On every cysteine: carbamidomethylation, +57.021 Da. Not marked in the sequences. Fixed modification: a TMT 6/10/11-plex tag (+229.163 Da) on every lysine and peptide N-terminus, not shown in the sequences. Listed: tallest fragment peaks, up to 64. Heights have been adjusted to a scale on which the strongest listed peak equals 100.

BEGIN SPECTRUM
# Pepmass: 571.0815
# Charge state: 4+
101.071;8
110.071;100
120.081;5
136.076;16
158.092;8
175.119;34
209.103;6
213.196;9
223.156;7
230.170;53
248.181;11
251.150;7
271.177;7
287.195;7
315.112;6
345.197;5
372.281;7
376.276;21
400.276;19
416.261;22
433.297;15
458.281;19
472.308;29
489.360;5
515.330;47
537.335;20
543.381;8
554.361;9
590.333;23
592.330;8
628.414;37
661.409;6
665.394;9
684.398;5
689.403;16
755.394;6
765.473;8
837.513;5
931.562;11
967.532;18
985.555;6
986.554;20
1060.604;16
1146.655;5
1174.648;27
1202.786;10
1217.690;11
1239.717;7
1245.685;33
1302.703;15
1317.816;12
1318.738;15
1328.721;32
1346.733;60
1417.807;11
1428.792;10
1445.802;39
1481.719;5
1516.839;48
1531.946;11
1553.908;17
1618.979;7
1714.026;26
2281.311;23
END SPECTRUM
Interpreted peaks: 175.119 is y1 +R, 416.261 is y4 +GAL, 515.330 is y5 +V, 628.414 is y6 +L, 765.473 is y7 +H, 931.562 is b4, 1060.604 is b5 +E, 1174.648 is b6 +N, 1245.685 is b7 +A, 1346.733 is b8 +T, 1445.802 is b9 +V, 1516.839 is b10 +A, 158.092 is y1-NH3, 271.177 is y2-NH3, 1328.721 is b8-H2O, 1146.655 is a6, 1217.690 is a7, 1318.738 is a8, 1417.807 is a9, 2281.311 is parent, 209.103 is internal AH, 223.156 is internal HL-CO, 251.150 is internal HL, 110.071 is Imm-H, 230.170 is cleaved tag
Rank 1: NTEKENATVAHLVGALR, secure, 99%
Monoisotopic mass: 2280.2956 Da; Explained intensity: 59%; Bonds covered: 11 of 16; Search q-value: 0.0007

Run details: Sampled organism(s): Homo sapiens. Pilot study mapping proteome and phosphoproteome changes in Barrett's esophagus lesions versus paired adjacent normal squamous tissue and biopsies from non-Barrett's patients. Two cohorts of ten biopsies each (discovery, deeply fractionated; validation, shallow) were TMT-multiplexed, with phosphopeptide enrichment. The sample: material: esophageal biopsy; multiplexed: Barrett's esophagus, paired adjacent normal and non-Barrett's control biopsies. Digested with trypsin. The mass spectrometer used for acquisition was Q Exactive HF-X. Fragments with a clear isotope pattern were recalculated as singly charged ions.